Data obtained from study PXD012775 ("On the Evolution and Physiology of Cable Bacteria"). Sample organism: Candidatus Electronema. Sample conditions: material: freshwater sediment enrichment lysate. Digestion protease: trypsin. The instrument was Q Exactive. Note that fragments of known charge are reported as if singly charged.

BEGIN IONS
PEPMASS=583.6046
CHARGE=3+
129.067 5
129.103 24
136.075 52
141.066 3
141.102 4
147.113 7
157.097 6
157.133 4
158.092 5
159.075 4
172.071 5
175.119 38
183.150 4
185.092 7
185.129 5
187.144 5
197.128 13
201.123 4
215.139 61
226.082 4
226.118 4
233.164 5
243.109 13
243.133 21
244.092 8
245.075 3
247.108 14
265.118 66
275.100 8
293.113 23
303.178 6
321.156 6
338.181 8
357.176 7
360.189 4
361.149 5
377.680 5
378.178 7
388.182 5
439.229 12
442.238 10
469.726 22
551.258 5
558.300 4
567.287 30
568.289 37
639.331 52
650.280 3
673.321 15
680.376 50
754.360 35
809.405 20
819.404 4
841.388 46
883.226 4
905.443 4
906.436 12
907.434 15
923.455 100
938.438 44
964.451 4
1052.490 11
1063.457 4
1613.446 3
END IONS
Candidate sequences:
* EYIAGNYPSN(+0.98)AGAHAGR, firm, 99%
Mods: deamidation on N10
Chemical formula: C75H109N23O26
Theoretical neutral mass: 1747.7914 Da
Bond coverage: 9 of 16
Measured neutral mass: 1747.792 Da
Residues the ladder does not order: E1-Y2, I3-N6, G12-H14, A15-G16
Marked peaks: y1 = 175.119, y3 = 303.178, y6 = 568.289, y7 = 639.331, y8 = 754.360, y8 2+ = 377.680, y9 = 841.388, y10 = 938.438, y10 2+ = 469.726, y11 2+ = 551.258, b2 = 293.113, y1-NH3 = 158.092, b2-H2O = 275.100, b3-H2O = 388.182, a2 = 265.118, int. AG = 129.067, int. PS-CO = 157.097, int. IA-CO = 157.133, int. GN = 172.071, int. PS = 185.092, int. IA = 185.129, int. AGN = 243.109, int. N(+0.98)AG = 244.092, imm Y = 136.075